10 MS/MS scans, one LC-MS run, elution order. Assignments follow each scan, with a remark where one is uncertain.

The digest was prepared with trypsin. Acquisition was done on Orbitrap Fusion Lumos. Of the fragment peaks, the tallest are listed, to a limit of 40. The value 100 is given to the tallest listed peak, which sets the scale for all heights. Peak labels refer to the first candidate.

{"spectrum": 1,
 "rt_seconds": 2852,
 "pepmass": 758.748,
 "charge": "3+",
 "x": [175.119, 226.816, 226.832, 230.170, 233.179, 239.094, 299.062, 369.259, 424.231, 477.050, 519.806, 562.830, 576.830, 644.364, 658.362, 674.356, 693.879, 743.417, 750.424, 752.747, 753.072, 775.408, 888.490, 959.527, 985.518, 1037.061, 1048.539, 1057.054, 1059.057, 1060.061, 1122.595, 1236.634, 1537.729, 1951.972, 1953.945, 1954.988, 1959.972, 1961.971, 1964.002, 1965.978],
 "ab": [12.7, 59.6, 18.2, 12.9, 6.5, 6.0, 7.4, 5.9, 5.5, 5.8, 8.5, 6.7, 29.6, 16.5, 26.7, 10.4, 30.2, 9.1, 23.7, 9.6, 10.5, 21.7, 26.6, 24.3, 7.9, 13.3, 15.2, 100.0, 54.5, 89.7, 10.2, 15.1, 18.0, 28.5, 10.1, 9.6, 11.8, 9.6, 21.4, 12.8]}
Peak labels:
b_7^2 693.879
b_5^2 576.830
b_6^2 658.362
y_8 888.490
y_9 959.527
b_8^2 750.424
y_7 775.408
y_14 1537.729
y_11 1236.634
y_1 175.119
parent-NH3^3 753.072
y_6 674.356
y_10 1122.595
parent-H2O^3 752.747
b_4^2 519.806
b_1^2 369.259
Ranked matches:
* (tmtpro)-K(tmtpro)GS(fo)ENYALTTNQGVR (probable)
PTMs: a TMTpro tag on the N-terminus, a TMTpro tag on K1 and formylation on S3 | Formula: C85[13C]14H162N24[15N]4O32 | Theoretical neutral mass: 2273.2261 Da | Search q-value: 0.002

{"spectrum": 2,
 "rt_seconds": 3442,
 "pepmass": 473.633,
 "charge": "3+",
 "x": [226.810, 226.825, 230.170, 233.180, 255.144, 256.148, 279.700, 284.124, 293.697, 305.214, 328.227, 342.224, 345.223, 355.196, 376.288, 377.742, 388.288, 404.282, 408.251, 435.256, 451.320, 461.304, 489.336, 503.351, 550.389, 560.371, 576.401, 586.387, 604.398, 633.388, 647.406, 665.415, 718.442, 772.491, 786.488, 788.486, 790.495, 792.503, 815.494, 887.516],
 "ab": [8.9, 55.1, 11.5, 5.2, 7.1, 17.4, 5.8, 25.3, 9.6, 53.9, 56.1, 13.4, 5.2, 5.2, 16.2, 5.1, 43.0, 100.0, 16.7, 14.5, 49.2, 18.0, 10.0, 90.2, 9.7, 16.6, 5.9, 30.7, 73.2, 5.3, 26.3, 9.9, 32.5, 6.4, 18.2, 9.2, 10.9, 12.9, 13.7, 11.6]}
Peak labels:
b_1 404.282
b_2 503.351
b_3 604.398
intact tag 305.214
y_1 451.320
y_4 718.442
b_3-H2O 586.387
y_3 647.406
y_5^2 408.251
a_1 376.288
y_5 815.494
y_2 550.389
b_5 772.491
a_3 576.401
Ranked matches:
* (tmtpro)-VVTPAD(-h2o)VK(tmtpro) (probable)
PTMs: a TMTpro tag on the N-terminus, dehydration on D6 and a TMTpro tag on K8 | Formula: C53[13C]14H113N11[15N]4O17 | Theoretical neutral mass: 1417.8790 Da | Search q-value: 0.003

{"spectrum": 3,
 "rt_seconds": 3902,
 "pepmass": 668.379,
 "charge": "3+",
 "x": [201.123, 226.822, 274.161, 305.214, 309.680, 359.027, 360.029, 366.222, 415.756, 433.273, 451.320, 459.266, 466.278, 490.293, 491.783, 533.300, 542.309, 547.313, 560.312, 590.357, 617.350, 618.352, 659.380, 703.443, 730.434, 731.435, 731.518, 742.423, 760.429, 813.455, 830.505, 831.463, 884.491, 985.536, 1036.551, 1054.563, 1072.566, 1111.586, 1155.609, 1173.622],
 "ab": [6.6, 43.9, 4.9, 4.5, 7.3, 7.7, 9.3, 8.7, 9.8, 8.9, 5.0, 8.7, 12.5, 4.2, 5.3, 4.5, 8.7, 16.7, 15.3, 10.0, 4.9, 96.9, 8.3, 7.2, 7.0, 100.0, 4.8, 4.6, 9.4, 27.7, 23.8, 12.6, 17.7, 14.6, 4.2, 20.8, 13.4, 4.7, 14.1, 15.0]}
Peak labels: none made
Ranked matches: unidentified

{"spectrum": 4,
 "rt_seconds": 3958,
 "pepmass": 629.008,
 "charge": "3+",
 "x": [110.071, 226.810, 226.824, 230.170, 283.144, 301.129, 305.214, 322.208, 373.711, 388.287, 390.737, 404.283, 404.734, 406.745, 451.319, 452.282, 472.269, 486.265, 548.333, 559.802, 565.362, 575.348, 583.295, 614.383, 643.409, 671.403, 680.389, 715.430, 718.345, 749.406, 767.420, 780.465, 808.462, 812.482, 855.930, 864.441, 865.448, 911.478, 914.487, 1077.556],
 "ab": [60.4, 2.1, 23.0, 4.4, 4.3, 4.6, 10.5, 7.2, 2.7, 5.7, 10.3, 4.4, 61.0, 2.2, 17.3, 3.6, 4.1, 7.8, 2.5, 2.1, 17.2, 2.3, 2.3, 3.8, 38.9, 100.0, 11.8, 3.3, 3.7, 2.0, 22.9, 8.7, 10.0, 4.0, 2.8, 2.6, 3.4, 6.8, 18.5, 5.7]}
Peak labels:
b_4 671.403
b_5^2 404.734
immonium H 110.071
a_4 643.409
y_4 767.420
y_5 914.487
y_1 451.319
y_2 565.362
y_3 680.389
intact tag 305.214
b_5 808.462
a_5 780.465
b_6^2 486.265
y_6 1077.556
internal HY 301.129
b_1 404.283
y_2-NH3 548.333
b_7^2 559.802
y_4-H2O 749.406
Ranked matches:
* (tmtpro)-VD(-h2o)GLHYFSDNK(tmtpro) (probable)
PTMs: a TMTpro tag on the N-terminus, dehydration on D2 and a TMTpro tag on K11 | Formula: C74[13C]14H131N17[15N]4O24 | Theoretical neutral mass: 1884.0027 Da | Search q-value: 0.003

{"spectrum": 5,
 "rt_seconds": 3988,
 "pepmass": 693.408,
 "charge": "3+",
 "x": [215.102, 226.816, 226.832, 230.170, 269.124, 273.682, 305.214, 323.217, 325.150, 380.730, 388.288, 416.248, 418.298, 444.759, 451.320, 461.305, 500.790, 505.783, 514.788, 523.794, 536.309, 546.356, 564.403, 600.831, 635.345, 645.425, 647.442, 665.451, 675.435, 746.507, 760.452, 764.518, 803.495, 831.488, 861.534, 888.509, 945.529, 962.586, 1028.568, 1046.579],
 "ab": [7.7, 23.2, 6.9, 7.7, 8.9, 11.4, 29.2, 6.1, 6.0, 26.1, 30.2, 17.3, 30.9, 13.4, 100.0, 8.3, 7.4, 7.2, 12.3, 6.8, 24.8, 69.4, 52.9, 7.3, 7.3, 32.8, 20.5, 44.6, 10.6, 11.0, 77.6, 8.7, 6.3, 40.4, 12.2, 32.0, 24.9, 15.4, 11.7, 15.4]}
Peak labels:
y_1 451.320
b_4 760.452
b_2 546.356
y_2 564.403
y_3 665.451
b_5 831.488
b_3 645.425
b_6 888.509
b_1 418.298
intact tag 305.214
b_7 945.529
y_3-H2O 647.442
b_8 1046.579
y_5-NH3 861.534
b_8-H2O 1028.568
y_4-H2O 746.507
internal AT(-h2o)N 269.124
y_4 764.518
internal VD 215.102
a_5 803.495
Ranked matches:
* (tmtpro)-LQVDAGGTAT(-h2o)NVTLK(tmtpro) (likely)
* (tmtpro)-LQVDAGGT(-h2o)ATNVTLK(tmtpro) (unlikely)
Localization is not certain.

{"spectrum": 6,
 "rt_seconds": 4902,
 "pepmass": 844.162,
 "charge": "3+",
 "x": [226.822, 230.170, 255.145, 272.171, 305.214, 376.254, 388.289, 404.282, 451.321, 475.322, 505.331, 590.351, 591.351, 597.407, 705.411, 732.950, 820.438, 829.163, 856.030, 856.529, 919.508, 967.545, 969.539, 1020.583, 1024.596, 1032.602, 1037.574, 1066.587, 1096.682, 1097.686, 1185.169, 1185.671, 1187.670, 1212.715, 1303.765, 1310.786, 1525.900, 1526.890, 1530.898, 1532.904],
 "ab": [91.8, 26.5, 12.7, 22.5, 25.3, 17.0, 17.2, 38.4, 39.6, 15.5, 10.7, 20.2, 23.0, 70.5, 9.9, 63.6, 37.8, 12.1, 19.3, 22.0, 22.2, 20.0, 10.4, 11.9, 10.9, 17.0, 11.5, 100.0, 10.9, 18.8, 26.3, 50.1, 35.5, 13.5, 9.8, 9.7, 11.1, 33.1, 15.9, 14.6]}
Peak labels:
y_10 1066.587
y_5 597.407
b_8^2 732.950
b_1 404.282
b_5 820.438
intact tag 305.214
y_2 272.171
b_6 919.508
y_13^2 iso1 856.529
b_13^2 967.545
y_13^2 856.030
b_7 1032.602
y_2-NH3 255.145
b_2 505.331
y_9 969.539
b_4 705.411
Ranked matches:
* (tmtpro)-VTAEDVLK(tmtpro)PGT(fo)ADILVPR (probable)
PTMs: a TMTpro tag on the N-terminus, a TMTpro tag on K8 and formylation on T11 | Formula: C101[13C]14H194N24[15N]4O34 | Theoretical neutral mass: 2529.4663 Da | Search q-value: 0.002

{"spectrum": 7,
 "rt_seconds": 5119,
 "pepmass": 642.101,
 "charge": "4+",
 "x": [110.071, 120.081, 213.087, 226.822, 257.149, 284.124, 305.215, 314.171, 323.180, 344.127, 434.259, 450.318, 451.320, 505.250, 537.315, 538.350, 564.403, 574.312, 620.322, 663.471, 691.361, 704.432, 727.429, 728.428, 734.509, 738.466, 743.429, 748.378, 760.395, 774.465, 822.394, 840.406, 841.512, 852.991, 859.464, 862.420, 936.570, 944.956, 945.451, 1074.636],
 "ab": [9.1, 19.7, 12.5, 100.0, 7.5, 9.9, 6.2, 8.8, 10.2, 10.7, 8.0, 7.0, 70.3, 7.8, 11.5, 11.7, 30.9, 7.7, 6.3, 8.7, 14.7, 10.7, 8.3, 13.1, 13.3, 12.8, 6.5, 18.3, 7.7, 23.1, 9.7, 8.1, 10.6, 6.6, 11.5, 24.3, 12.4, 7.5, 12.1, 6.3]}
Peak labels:
y_1 451.320
y_2 564.403
b_6 862.420
immonium F 120.081
b_5 748.378
b_4 691.361
y_4 734.509
y_6 936.570
b_16^2 iso1 945.451
y_7^2 537.315
immonium H 110.071
b_1 434.259
b_16^2 944.956
y_11^2 743.429
b_3 620.322
intact tag 305.215
Ranked matches:
* (tmtpro)-EAS(fo)AGNFADLLAHSDGLIK(tmtpro) (probable)
PTMs: a TMTpro tag on the N-terminus, formylation on S3 and a TMTpro tag on K19 | Formula: C101[13C]14H183N25[15N]4O36 | Theoretical neutral mass: 2564.3732 Da | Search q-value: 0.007

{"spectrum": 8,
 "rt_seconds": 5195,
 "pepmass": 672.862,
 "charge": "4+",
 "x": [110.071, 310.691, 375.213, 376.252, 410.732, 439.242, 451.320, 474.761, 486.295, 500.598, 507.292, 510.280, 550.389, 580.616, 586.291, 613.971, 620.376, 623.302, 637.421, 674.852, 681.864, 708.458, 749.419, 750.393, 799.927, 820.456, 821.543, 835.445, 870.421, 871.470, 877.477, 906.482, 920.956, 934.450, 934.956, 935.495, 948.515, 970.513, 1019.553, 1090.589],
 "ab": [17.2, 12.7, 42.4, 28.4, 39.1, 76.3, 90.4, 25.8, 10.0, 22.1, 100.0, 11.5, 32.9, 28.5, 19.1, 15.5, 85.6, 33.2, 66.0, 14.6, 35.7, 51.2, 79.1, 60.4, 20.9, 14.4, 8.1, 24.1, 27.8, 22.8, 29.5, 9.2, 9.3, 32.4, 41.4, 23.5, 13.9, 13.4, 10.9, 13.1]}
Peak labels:
b_2 507.292
y_1 451.320
b_3 620.376
b_4 749.419
y_3 637.421
y_10^2 750.393
y_4 708.458
b_15^2 iso1 934.956
y_9^2 681.864
y_2 550.389
b_15^2 934.450
b_6 877.477
b_1 376.252
b_14^2 870.421
y_12^2 835.445
y_10^3 500.598
y_11^2 799.927
immonium H 110.071
b_5 820.456
b_7 948.515
y_16^2 970.513
b_9 1090.589
b_8 1019.553
y_14^2 906.482
y_5 821.543
Ranked matches:
* (tmtpro)-AMIEAGAAAVHFEDQLASVK(tmtpro) with a sodium ion in place of a proton (+21.982 Da); the site is not settled (probable)

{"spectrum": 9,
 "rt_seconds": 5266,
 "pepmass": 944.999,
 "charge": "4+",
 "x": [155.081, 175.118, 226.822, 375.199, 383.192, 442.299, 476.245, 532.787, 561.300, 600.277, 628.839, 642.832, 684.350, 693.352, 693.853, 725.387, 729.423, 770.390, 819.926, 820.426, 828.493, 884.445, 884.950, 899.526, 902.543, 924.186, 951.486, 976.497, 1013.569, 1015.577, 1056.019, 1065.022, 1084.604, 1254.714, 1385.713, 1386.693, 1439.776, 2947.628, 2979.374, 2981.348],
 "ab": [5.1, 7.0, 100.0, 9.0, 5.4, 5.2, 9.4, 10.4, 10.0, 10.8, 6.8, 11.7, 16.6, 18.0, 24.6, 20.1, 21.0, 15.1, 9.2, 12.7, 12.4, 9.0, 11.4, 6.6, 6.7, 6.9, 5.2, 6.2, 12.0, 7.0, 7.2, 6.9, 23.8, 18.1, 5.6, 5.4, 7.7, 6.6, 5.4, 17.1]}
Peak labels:
b_10^2 iso1 693.853
y_11 1084.604
y_7 729.423
b_4 725.387
y_13 1254.714
b_10^2 693.352
b_10-H2O^2 684.350
b_12^2 770.390
b_13^2 iso1 820.426
y_8 828.493
y_10 1013.569
b_9^2 642.832
b_14^2 iso1 884.950
b_7^2 532.787
b_8^2 561.300
b_6^2 476.245
b_13^2 819.926
y_3 375.199
b_14^2 884.445
y_15 1439.776
y_1 175.118
y_9 899.526
b_16-H2O^2 976.497
b_10 1385.713
internal PGVE 383.192
b_6 951.486
internal PG 155.081
Ranked matches:
* (tmtpro)-T(fo)PGHPEIGYTPGVETTTGPLGQGLANAVGLAIAER (probable)
PTMs: a TMTpro tag on the N-terminus and formylation on T1 | Formula: C160[13C]7H267N43[15N]2O54 | Theoretical neutral mass: 3775.9706 Da | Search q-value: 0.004

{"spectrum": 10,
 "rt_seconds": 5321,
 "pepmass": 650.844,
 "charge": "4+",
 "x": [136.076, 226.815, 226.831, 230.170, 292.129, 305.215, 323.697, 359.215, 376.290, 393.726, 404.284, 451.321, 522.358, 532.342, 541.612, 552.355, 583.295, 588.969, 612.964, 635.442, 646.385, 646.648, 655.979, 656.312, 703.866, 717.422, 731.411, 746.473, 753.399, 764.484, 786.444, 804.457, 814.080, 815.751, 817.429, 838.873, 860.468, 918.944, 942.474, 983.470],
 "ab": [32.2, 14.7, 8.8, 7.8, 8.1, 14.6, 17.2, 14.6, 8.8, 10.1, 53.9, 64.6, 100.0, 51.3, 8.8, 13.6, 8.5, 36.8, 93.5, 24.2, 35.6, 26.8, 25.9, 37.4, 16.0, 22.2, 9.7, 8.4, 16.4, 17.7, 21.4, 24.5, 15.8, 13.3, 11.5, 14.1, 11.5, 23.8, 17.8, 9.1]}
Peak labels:
y_2 522.358
y_1 451.321
b_1 404.284
b_2 532.342
b_3 646.385
immonium Y 136.076
b_5 804.457
y_3 635.442
b_4 717.422
b_5-H2O 786.444
y_14^2 942.474
y_4 764.484
y_11^2 753.399
y_10^2 703.866
intact tag 305.215
y_12^2 817.429
a_1 376.290
y_4-H2O 746.473
internal YQ 292.129
Ranked matches:
* (tmtpro)-VQNASYQVAAYLADEIAK(tmtpro) plus a calcium ion in place of two protons (+37.947 Da), site not determined (probable)